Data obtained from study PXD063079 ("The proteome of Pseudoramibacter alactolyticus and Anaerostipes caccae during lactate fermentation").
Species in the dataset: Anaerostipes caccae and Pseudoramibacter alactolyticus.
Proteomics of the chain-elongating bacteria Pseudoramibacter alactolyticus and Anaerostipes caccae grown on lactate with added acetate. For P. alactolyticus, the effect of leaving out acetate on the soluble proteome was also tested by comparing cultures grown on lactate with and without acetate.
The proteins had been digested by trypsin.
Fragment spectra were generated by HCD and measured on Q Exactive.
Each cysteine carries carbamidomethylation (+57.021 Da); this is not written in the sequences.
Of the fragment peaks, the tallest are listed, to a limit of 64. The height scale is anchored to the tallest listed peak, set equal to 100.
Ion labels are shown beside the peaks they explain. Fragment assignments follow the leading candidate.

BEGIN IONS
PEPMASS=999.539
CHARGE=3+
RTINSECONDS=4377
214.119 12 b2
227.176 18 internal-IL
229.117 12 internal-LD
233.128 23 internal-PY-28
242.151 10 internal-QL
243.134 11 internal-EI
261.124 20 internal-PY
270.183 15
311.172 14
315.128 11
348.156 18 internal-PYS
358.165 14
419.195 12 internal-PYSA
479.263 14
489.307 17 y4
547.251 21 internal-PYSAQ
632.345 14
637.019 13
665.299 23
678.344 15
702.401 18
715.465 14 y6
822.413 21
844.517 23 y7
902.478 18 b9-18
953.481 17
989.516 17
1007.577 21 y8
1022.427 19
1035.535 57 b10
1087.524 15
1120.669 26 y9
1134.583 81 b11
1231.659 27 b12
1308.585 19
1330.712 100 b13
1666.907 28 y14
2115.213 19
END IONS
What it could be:
  NVVNTAHALDVPVPYSAQLYEILQTLK: 90%
Elemental formula: C137H218N34O41; Backbone bonds with an ion: 10 of 26; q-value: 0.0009; Source protein: Putative 2-hydroxy-3-oxopropionate reductase (HMP0721_0499, E6MES7); Residues: 293-319; Residues the ladder does not order: N1-V2, V3-D10, P14-Q18, Q24-K27